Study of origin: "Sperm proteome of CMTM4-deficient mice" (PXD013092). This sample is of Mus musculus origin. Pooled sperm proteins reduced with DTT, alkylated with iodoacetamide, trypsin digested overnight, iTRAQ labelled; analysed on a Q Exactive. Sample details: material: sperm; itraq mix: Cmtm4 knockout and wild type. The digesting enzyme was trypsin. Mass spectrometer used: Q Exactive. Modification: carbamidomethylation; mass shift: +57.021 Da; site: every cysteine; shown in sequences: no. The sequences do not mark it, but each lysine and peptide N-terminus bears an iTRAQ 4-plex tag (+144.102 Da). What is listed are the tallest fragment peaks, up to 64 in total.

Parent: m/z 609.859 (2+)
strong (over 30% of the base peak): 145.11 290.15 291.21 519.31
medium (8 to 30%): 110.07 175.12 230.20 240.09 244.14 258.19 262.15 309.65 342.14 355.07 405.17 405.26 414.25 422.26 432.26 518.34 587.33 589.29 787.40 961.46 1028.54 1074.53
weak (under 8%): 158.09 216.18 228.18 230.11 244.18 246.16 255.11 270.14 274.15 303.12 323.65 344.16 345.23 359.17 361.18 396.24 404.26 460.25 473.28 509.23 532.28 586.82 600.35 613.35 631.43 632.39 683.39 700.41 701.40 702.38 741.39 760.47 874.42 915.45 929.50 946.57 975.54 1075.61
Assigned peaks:
cleaved tag	145.11
a1+	216.18
b1+	244.18
y1+	291.21
int(TQN)	344.16
b2+	345.23
y2+	422.26
b3+	473.28
y3+	519.31
b4+	587.33
y4+	632.39
b5-NH3+	683.39
b5+	700.41
y7+	975.54
Proposed peptides:
* VTQNLPMK (confident, 99%)
Calculated monoisotopic mass: 1217.7046 Da; Explained intensity: 29%; Bonds covered: 7 of 7; Protein: Heterogeneous nuclear ribonucleoprotein U-like protein 2 (Hnrnpul2, Q00PI9); Location: 296-303; Species: Mus musculus; Measured neutral mass: 1217.703 Da; Order taken from the database: none